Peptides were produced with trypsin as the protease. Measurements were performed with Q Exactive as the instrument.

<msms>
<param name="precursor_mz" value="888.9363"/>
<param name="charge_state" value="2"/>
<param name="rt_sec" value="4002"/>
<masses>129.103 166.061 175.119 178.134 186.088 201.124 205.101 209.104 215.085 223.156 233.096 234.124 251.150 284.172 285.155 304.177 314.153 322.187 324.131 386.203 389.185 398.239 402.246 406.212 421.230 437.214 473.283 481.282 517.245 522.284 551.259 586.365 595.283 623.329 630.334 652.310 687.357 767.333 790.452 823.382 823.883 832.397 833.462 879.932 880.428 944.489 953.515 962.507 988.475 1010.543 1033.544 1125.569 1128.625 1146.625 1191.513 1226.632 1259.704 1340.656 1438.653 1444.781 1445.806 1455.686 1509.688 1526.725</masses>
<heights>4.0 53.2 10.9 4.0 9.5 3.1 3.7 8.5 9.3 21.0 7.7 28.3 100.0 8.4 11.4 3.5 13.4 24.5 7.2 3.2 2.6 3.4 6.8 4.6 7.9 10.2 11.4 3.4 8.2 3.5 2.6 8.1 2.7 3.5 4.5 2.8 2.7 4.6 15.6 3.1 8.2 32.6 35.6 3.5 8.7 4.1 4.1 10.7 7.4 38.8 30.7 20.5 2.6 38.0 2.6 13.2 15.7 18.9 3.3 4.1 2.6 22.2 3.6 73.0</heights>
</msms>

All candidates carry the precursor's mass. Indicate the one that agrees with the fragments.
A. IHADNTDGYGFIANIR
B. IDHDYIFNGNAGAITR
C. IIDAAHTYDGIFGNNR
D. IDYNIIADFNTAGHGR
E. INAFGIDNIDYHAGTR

IHADNTDGYGFIANIR, labeled A.

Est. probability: 99%
Marked peaks: 251.150 [b2], 1526.725 [y14], 1010.543 [y9], 832.397 [y15++], 322.187 [b3], 1455.686 [y13], 223.156 [a2], 1125.569 [y10], 1340.656 [y12], 790.452 [y7], 473.283 [y4], 175.119 [y1], 437.214 [b4], 186.088 [internal AN], 880.428 [prec-NH3++], 209.104 [internal HA], 823.883 [y15-NH3++], 586.365 [y5], 324.131 [internal HAD], 402.246 [y3], 767.333 [b7], 953.515 [y8], 1509.688 [y14-NH3], 304.177 [b3-H2O], 879.932 [prec-H2O++], 1438.653 [y13-NH3], 823.382 [y15-H2O++], 652.310 [b6], 1191.513 [b11], 551.259 [b5]
Likely also present: MTVGQIIAEPLTTHHK, charge 2, m/z 888.47; its peaks: 233.096 [b2], 284.172 [y2], 389.185 [b4], 421.230 [y3], 517.245 [b5], 623.329 [y5], 833.462 [y7], 962.507 [y8], 1033.544 [y9], 1146.625 [y10], 1259.704 [y11]